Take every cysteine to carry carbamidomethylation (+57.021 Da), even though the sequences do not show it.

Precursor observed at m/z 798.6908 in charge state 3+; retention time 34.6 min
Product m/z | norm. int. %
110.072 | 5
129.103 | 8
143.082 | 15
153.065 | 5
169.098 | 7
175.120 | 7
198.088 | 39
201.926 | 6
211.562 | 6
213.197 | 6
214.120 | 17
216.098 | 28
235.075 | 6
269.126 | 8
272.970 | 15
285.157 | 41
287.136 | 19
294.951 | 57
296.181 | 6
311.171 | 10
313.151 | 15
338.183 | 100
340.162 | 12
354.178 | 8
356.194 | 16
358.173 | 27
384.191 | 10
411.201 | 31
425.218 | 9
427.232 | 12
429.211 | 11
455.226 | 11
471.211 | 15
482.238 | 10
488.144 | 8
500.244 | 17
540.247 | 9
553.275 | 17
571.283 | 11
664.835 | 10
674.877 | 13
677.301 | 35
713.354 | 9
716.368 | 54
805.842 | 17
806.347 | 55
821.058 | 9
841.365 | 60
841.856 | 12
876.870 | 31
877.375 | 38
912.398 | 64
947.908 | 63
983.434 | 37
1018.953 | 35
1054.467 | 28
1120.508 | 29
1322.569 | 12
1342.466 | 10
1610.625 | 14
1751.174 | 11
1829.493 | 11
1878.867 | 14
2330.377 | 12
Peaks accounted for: 175.120 [y1], 338.183 [y2], 540.247 [y4], 677.301 [y5], 806.347 [y6], 1120.508 [y9], 1322.569 [y11], 805.842 [y15(2+)], 841.365 [y16(2+)], 876.870 [y17(2+)], 912.398 [y18(2+)], 947.908 [y19(2+)], 983.434 [y20(2+)], 1018.953 [y21(2+)], 1054.467 [y22(2+)], 216.098 [b3], 287.136 [b4], 358.173 [b5], 429.211 [b6], 500.244 [b7], 571.283 [b8], 713.354 [b10], 198.088 [b3-H2O], 269.126 [b4-H2O], 340.162 [b5-H2O], 411.201 [b6-H2O], 482.238 [b7-H2O], 553.275 [b8-H2O], 143.082 [int. AA], 214.120 [int. AAA], 285.157 [int. AAAA], 110.072 [imm(H)], 877.375 [y17(2+) iso1]
First choice: GSAAAAAAAAASGGSSDNSIEHSDYR
Match probability: 99%
Mods: none
Formula: C95H148N32O41
Protein match: Pre-B-cell leukemia transcription factor 3 (PBX3, P40426)
Residues: 128-153
Protein's organism: Homo sapiens
Precursor neutral mass: 2393.051 Da
Residues the ladder does not order: G1-A3, S12-S15, S16-D17, N18-I20, S23-D24

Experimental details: The material is from Homo sapiens. Fragmentation method: HCD.